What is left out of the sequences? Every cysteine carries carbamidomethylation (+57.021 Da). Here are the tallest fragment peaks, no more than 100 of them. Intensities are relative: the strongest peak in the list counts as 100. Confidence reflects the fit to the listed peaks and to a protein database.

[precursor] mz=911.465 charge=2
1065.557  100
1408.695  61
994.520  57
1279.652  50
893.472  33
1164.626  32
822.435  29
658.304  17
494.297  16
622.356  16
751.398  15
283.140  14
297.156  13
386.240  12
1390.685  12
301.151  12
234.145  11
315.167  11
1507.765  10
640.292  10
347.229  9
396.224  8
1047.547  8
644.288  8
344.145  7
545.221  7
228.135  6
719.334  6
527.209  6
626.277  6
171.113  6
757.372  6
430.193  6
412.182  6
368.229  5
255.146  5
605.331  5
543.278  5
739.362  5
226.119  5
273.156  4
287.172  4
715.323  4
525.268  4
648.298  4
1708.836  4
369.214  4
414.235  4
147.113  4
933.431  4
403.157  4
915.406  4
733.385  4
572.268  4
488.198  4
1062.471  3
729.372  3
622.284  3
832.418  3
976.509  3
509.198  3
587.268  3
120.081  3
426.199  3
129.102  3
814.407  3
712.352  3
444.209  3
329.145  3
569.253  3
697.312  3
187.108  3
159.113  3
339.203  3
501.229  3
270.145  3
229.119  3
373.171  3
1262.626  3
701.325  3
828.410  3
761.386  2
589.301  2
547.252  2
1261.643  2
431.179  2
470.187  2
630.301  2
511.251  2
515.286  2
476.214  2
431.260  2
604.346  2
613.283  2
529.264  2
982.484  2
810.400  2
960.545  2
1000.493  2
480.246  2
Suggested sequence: IGGSVEDVATAAEQFLSK
Assignment confidence: confident, 99%
PTMs: none
Molecular formula: C79H128N20O29
Calculated monoisotopic mass: 1820.9156 Da
Residues whose order the peaks leave open: none
Peak labels:
120.081: F immonium
129.102: y1-H2O
147.113: y1
159.113: internal SV-CO
171.113: b2
187.108: internal SV
228.135: b3
229.119: internal VE
234.145: y2
287.172: a4
297.156: b4-H2O
301.151: internal GGSV
315.167: b4
329.145: internal AEQ
344.145: internal VED
347.229: y3
373.171: internal GSVE
386.240: a5
396.224: b5-H2O
414.235: b5
431.179: internal SVED
476.214: internal AEQF
494.297: y4
515.286: a6
525.268: b6-H2O
543.278: b6
604.346: y5-H2O
605.331: y5-NH3
622.356: y5
640.292: b7-H2O
658.304: b7
733.385: y6-H2O
739.362: b8-H2O
751.398: y6
757.372: b8
810.400: b9-H2O
822.435: y7
828.410: b9
893.472: y8
976.509: y9-H2O
982.484: b11-H2O
994.520: y9
1000.493: b11
1047.547: y10-H2O
1065.557: y10
1164.626: y11
1261.643: y12-H2O
1262.626: y12-NH3
1279.652: y12
1390.685: y13-H2O
1408.695: y13
1507.765: y14
1708.836: y17

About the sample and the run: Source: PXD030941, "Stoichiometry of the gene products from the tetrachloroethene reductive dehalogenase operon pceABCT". Protein cleavage by trypsin. Instrument | Orbitrap Exploris 480.